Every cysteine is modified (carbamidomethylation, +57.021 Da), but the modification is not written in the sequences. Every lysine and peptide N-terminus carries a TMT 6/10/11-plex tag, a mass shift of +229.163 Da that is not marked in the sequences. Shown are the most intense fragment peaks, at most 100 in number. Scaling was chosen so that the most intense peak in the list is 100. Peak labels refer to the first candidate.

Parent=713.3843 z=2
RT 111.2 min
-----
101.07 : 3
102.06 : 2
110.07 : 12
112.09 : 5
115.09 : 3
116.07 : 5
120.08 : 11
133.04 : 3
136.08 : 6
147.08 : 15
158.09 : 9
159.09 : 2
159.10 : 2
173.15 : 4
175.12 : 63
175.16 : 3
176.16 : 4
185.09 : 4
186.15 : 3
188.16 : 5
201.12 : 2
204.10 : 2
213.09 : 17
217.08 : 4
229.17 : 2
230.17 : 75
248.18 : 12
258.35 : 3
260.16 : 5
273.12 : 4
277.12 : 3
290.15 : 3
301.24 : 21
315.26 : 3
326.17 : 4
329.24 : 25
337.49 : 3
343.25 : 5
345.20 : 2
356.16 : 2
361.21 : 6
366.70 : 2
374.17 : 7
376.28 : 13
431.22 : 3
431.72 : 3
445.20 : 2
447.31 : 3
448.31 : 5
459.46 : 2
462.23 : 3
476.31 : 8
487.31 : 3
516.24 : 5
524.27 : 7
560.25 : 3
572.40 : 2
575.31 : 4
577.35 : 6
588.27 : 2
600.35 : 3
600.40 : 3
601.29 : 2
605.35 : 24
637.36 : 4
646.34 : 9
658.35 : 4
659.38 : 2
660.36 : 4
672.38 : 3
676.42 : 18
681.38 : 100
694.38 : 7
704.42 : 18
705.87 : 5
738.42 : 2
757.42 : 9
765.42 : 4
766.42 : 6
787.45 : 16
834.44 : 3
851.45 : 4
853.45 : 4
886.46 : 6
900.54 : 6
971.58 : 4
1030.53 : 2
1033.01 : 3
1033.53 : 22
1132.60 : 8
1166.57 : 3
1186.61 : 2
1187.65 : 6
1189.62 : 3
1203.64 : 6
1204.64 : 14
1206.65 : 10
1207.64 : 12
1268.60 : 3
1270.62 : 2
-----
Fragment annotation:
681.38	p-CH4SO++
230.17	cleaved tag
175.12	y1
329.24	b1
605.35	b3
1033.53	y9-CH4SO
301.24	a1
704.42	b4
676.42	a4
787.45	b5-CH4SO
120.08	imm. F
757.42	y7-CH4SO
158.09	y1-NH3
476.31	b2
374.17	y3-NH3
900.54	b6-CH4SO
577.35	a3
1187.65	b9-CH4SO
886.46	y8-CH4SO
448.31	a2
112.09	imm. R-NH3
658.35	y6-CH4SO
273.12	y2-NH3
851.45	b5
971.58	b7-CH4SO
575.31	y5
290.15	y2
462.23	y4
102.06	imm. E
445.20	y4-NH3
Shortlist:
#1 VFEVM[Oxidation]LATDR (0.99)
Elemental formula: C60[13C]4H105N14[15N]O19S
Monoisotopic mass: 1424.7536 Da
Intensity explained: 60%
Bond coverage: 8 of 9
From protein: Protein-L-isoaspartate(D-aspartate) O-methyltransferase (Pcmt1, P23506)
Residues: 28-37
Organism: Mus musculus
Stretches of unproven order: A7-T8

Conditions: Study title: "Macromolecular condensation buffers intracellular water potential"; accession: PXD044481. The sample derives from Mus musculus. Sample conditions: material: primary lung fibroblasts; tmt channels: control, hypoosmotic, hyperosmotic, low temperature, high temperature (duplicates) mixed in one run. The proteins had been digested by trypsin. Instrument = Q Exactive; fragmentation = HCD.